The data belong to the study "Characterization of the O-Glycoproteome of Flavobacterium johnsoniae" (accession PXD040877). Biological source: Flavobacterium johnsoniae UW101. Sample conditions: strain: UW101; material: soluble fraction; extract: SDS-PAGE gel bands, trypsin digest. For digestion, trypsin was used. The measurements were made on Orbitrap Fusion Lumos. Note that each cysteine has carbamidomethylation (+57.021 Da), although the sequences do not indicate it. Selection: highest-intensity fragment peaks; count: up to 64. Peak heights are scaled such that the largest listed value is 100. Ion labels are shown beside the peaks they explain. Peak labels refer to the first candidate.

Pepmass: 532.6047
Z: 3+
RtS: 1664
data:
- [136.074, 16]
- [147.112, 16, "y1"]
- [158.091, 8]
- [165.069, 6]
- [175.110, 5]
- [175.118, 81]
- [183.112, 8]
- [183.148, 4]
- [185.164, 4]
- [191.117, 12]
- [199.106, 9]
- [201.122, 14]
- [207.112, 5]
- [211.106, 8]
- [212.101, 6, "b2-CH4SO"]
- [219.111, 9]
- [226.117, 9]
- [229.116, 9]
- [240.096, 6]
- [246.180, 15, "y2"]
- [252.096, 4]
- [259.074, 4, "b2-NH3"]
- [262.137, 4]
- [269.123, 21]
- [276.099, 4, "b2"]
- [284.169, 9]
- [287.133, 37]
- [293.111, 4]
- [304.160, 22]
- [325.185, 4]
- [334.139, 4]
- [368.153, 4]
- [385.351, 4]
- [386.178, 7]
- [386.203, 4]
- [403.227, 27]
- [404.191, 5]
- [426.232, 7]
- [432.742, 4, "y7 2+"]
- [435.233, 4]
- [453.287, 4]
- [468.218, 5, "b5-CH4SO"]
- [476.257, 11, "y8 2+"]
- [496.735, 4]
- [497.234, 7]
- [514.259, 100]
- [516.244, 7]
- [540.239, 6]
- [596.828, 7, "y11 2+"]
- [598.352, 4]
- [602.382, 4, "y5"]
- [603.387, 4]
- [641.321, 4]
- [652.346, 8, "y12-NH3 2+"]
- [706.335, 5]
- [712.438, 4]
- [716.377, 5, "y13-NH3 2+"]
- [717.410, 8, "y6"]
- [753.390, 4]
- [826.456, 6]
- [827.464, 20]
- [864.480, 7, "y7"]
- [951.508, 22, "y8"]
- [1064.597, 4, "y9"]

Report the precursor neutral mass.
With 1.00728 as the proton mass, (m/z − 1.00728) × 3 = 1594.792 Da.

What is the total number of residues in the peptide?
14 residues long.

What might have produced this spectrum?
M(ox)QQGAISFDKVEVK
Posterior probability: 99%

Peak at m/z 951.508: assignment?
You are looking at y8 at m/z 951.508, which corresponds to the last 8 residues (SFDKVEVK), charge 1+.

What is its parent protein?
Ribonuclease R (rnr, A5FL71), residues 430 to 443.